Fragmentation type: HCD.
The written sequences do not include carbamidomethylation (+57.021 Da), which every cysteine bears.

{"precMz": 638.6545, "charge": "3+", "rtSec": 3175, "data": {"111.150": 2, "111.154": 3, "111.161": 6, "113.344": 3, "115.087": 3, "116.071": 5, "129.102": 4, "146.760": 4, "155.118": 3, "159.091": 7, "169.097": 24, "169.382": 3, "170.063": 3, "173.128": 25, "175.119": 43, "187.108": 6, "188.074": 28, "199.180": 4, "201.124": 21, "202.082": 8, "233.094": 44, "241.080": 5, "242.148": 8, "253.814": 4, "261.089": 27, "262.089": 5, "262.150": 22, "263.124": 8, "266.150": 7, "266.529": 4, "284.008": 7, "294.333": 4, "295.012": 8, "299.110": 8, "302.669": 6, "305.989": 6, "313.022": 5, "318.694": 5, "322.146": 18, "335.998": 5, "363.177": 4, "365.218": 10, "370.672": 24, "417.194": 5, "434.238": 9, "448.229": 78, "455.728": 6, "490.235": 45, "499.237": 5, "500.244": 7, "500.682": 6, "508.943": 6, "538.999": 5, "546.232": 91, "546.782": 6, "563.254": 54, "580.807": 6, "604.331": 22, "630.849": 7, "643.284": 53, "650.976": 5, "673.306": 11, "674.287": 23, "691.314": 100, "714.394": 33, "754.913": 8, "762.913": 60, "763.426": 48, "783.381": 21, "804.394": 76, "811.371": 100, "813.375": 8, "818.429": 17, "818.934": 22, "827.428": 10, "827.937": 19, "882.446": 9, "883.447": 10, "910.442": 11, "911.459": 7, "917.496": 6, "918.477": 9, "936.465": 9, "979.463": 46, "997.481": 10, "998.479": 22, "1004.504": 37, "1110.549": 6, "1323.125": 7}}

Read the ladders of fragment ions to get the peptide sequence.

Neutral precursor mass: 1912.942 Da, from m/z 638.6545 at charge 3+.

The y series is read from the C-terminus and starts from water plus a proton (19.018):
y1 175.119: +156.101 = R
y2 262.150: +87.031 = S
y3 448.229: +186.079 = W
y4 563.254: +115.025 = D
y5 691.314: +128.060 = Q
y6 804.394: +113.080 = L/I
y8 1004.504: +200.110 = a gap (could be L/I + S, or T + V, in either order)
Subtract the last y ion from the whole peptide (MH+): 909.44 = an unresolved gap

b series, N-terminal residue first, counted from a proton (1.007):
b? 417.194: +416.187 = an unresolved gap
b? 546.232: +129.038 = E
b? 643.284: +97.052 = P
b? 811.371: +168.087 = a gap (could be A + P, in either order)
b? 910.442: +99.071 = V
b? 997.481: +87.039 = S
b? 1110.549: +113.068 = L/I

These steps get as far as (416.187 Da)EP(168.087 Da)VSLLQDWSR, leaving the gaps open. Leu and Ile weigh the same, so both are written L.

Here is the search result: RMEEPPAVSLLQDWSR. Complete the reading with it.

RME weighs 416.184, for the gap of 416.187.
PA weighs 168.090, for the gap of 168.087.
Calculated mass 1912.947 Da; observed 1912.942 Da.

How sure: 99%
Ion assignments: 159.091 -> Imm-W, 169.097 -> PA internal, 173.128 -> SL-CO internal, 175.119 -> y1, 187.108 -> VS internal, 201.124 -> SL internal, 233.094 -> ME-CO internal, 242.148 -> LQ internal, 261.089 -> ME internal, 262.150 -> y2, 266.150 -> PPA internal, 322.146 -> b5^2+, 365.218 -> PPAV internal, 370.672 -> b6^2+, 417.194 -> b3, 448.229 -> y3, 455.728 -> b8^2+, 490.235 -> b9-H2O^2+, 499.237 -> b9^2+, 546.232 -> b4, 546.782 -> b10-H2O^2+, 563.254 -> y4, 643.284 -> b5, 673.306 -> y5-H2O, 674.287 -> y5-NH3, 691.314 -> y5, 783.381 -> a7, 804.394 -> y6, 811.371 -> b7, 882.446 -> a8, 883.447 -> a8 isotope, 910.442 -> b8, 979.463 -> b9-H2O, 997.481 -> b9, 1004.504 -> y8, 1110.549 -> b10